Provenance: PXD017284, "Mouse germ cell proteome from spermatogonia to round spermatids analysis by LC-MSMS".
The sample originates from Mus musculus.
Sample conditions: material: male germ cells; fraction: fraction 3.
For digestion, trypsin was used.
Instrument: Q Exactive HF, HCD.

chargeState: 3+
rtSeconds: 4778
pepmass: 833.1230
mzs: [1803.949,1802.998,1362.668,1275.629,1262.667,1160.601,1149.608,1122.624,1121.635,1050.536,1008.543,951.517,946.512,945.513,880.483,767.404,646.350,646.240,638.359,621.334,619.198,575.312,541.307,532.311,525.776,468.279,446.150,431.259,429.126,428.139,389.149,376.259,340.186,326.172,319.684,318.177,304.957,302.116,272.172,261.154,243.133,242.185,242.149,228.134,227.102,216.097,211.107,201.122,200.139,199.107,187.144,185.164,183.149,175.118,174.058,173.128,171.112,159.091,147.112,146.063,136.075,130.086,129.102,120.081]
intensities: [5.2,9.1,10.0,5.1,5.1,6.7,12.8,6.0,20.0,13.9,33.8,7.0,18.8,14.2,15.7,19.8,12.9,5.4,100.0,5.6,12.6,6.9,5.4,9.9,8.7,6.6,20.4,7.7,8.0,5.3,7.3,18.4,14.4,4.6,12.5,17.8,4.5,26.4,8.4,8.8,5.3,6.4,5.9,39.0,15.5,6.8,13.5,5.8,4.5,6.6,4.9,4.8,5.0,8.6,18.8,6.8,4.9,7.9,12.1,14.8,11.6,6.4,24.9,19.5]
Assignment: VQPELKPLENEVLGALEPPTAPR 99%
Elemental formula: C112H185N29O35 | Calculated monoisotopic mass: 2496.3588 Da | Share of listed intensity explained: 40% | Backbone bonds with an ion: 10 of 22 | Source protein: E3 ubiquitin-protein ligase LRSAM1 (Lrsam1, Q80ZI6) | Position in protein: 635-657 | Observed mass: 2496.347 Da
What each peak is: 638.359 y6, 228.134 b2, 1008.543 y10, 1121.635 y11, 767.404 y7, 880.483 y8, 340.186 int. PEL, 211.107 b2-17, 319.684 y6(2+), 175.118 y1, 272.172 y2, 951.517 y9, 468.279 int. PELK, 242.149 int. LGA, 621.334 y6-17, 541.307 y5, 200.139 a2